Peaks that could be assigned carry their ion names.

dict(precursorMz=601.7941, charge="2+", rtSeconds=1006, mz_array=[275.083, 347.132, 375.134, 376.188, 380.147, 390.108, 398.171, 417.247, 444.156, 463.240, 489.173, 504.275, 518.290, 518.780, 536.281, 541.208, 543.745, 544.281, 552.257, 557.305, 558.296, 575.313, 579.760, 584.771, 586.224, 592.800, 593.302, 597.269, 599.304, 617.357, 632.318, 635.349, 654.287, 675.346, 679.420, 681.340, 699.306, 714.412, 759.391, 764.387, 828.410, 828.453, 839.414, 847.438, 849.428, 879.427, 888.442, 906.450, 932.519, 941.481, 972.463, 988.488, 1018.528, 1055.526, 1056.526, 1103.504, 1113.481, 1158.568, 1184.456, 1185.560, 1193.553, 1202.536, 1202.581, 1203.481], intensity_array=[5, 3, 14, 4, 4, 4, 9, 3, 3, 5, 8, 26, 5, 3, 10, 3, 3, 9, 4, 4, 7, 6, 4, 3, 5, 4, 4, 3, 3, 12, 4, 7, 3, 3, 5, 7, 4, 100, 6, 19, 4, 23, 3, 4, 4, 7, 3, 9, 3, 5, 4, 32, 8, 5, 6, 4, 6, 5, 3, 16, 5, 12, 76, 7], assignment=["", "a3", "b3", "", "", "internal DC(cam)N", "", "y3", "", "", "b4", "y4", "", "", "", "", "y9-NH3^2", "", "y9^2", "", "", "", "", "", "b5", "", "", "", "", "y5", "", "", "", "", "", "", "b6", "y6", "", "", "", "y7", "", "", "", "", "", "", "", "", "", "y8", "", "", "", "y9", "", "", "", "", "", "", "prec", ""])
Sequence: VDC(cam)NPISLER
P(correct): 0.99
PTMs: carbamidomethylation on C3
Elemental formula: C49H83N15O18S
Theoretical neutral mass: 1201.5761 Da
Mass error: -2.1 ppm
Order not shown by the fragments: L8-R10

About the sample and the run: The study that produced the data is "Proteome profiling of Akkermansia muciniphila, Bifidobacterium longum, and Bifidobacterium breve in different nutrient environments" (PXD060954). The sample comes from Akkermansia muciniphila ATCC BAA-835. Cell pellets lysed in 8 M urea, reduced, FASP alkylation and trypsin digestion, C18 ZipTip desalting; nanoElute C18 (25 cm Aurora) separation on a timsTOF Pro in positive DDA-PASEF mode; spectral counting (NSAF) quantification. Recorded for this sample: strain: ATCC BAA-835; treatment: monoculture; medium: BHI base medium; material: cell pellet; time: 24 h. Cleaved with trypsin. MS used: timsTOF Pro.